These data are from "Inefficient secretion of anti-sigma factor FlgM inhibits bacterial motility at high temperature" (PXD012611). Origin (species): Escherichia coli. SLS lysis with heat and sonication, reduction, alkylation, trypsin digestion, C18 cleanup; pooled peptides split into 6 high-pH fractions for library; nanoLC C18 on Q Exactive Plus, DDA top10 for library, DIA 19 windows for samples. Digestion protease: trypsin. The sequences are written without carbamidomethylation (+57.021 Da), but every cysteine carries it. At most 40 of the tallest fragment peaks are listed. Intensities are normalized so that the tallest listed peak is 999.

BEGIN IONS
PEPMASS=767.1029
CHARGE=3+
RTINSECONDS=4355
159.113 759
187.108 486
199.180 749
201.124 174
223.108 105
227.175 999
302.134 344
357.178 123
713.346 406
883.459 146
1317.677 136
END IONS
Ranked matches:
  ILVTGVASKLSIAYGIAQAMHR [toss-up]
Measured neutral mass: 2298.287 Da
Fragment assignments:
- 199.180: a2
- 201.124: internal-VT
- 227.175: b2
- 357.178: y6 2+
- 713.346: y6
- 883.459: y8
- 1317.677: y12